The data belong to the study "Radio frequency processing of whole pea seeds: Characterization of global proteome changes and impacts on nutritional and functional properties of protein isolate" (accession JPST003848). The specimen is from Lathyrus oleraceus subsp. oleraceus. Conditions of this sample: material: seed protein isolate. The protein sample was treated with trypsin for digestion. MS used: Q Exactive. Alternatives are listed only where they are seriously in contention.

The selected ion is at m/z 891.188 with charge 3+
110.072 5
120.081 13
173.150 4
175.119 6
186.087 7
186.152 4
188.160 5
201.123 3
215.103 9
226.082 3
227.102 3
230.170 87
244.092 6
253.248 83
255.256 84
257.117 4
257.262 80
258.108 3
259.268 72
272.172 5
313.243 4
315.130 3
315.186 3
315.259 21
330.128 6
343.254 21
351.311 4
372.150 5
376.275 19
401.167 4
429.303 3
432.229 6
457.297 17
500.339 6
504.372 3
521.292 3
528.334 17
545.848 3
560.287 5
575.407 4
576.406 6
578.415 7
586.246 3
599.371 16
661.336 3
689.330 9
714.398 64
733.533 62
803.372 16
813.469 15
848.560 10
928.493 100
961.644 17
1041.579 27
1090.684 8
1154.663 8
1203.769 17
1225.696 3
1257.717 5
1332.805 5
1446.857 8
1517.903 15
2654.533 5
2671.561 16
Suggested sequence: [TMT6plex]-INAADVDIIANELELDK[TMT6plex]K[TMT6plex]
Estimated probability: 99%
Other contenders: none
Molecular formula: C110[13C]12H206N25[15N]3O37
Monoisotopic mass: 2670.5412 Da
Explained intensity: 58%
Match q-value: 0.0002
Annotated peaks:
376.275 y1
733.533 y2
848.560 y3
961.644 y4
1090.684 y5
545.848 y5^2
1203.769 y6
1332.805 y7
1446.857 y8
1517.903 y9
343.254 b1
457.297 b2
528.334 b3
599.371 b4
714.398 b5
813.469 b6
928.493 b7
1041.579 b8
1154.663 b9
1225.696 b10
315.259 a1
429.303 a2
500.339 a3
2671.561 precursor
186.087 internal NA
215.103 internal DV
226.082 internal NE-H2O
244.092 internal NE
258.108 internal AAD
315.130 internal ANE
330.128 internal DVD
372.150 internal NAAD
401.167 internal ADVD
230.170 cleaved tag